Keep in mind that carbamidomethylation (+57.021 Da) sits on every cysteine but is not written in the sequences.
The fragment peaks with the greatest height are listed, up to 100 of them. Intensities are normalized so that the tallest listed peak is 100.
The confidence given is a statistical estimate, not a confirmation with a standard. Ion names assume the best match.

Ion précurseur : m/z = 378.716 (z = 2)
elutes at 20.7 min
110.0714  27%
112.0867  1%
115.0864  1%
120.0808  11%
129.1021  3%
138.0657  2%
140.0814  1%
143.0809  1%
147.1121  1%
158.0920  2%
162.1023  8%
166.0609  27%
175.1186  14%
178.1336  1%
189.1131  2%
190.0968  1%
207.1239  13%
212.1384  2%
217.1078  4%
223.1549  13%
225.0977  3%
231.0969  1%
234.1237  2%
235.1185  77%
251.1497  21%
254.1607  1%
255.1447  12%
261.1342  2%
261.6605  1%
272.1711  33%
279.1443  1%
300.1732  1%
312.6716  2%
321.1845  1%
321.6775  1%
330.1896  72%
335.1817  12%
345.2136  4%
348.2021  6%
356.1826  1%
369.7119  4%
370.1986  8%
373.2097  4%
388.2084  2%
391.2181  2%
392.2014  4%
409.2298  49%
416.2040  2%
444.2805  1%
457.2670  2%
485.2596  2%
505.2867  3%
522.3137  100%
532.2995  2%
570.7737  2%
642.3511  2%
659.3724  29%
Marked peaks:
| m/z | ion |
|---|---|
| 175.12 | y1 +R |
| 272.17 | y2 +P |
| 409.23 | y3 +H |
| 522.31 | y4 +L |
| 261.66 | y4++ |
| 659.37 | y5 +H |
| 330.19 | y5++ |
| 235.12 | b2 +PH |
| 348.20 | b3 +L |
| 485.26 | b4 +H |
| 158.09 | y1-NH3 |
| 254.16 | y2-H2O |
| 255.14 | y2-NH3 |
| 391.22 | y3-H2O |
| 392.20 | y3-NH3 |
| 505.29 | y4-NH3 |
| 642.35 | y5-NH3 |
| 321.68 | y5-NH3++ |
| 217.11 | b2-H2O |
| 207.12 | a2 |
| 457.27 | a4 |
| 369.71 | parent-H2O++ |
| 370.20 | parent-NH3++ |
| 223.15 | HL-CO internal |
| 251.15 | HL internal |
| 388.21 | HLH internal |
| 110.07 | Imm-H |
| 112.09 | Imm-R-NH3 |
Sequences that fit:
- PHLHPR	confident, 98%
Intensity explained: 83% | Source protein: Lysozyme g-like protein 2 (LYG2, Q86SG7) | Protein positions: 29-34 | Taxon: Homo sapiens | Residues whose order the peaks leave open: none

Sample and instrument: Biological source: Homo sapiens. Protease: trypsin. Ion dissociation was performed by HCD.